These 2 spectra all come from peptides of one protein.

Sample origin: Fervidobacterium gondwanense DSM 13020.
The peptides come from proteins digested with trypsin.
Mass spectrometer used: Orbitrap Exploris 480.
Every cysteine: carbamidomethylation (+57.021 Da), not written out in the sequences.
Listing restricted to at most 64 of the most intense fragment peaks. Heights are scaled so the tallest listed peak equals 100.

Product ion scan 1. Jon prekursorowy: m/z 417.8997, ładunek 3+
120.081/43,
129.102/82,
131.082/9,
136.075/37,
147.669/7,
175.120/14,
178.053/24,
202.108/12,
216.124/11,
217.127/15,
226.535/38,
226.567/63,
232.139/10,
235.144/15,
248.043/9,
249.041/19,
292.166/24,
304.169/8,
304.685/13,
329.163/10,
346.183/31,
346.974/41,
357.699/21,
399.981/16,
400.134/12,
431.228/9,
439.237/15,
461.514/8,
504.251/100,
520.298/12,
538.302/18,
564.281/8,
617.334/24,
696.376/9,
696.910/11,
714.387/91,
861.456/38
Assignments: 175.12 -> y1 +R; 232.14 -> y2 +G; 346.18 -> y3 +N; 504.25 -> y5 +SA; 617.33 -> y6 +L; 714.39 -> y7 +P; 357.70 -> y7^2+; 861.46 -> y8 +F; 431.23 -> y8^2+; 538.30 -> b4; 696.38 -> y7-18; 520.30 -> b4-18; 235.14 -> a2; 292.17 -> int. YK; 120.08 -> immonium F; 136.08 -> immonium Y
Top candidate: VYKFPLSANGR
How sure: very strong
Competing matches: -

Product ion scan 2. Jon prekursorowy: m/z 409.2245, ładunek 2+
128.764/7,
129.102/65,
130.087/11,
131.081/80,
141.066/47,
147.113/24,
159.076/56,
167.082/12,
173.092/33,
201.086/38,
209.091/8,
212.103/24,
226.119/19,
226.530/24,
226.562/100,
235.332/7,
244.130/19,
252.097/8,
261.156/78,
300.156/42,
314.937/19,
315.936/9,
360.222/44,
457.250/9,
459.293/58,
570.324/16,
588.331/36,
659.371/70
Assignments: 147.11 -> y1 +K; 261.16 -> y2 +N; 360.22 -> y3 +V; 459.29 -> y4 +V; 588.33 -> y5 +E; 659.37 -> y6 +A; 159.08 -> b2 +GT; 129.10 -> y1-18; 130.09 -> y1-17; 244.13 -> y2-17; 570.32 -> y5-18; 141.07 -> b2-18; 212.10 -> b3-18; 131.08 -> a2; 173.09 -> int. TA; 201.09 -> int. AE; 300.16 -> int. AEV
Top candidate: GTAEVVNK
How sure: very strong
Competing matches: -

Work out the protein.
Dihydrolipoyl dehydrogenase (SAMN02745226_00023, A0A1M7RQX1).

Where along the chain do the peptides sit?
GTAEVVNK (111-118), VYKFPLSANGR (365-375).

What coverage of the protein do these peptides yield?
The coverage comes to 19 of 455 residues, or 4%.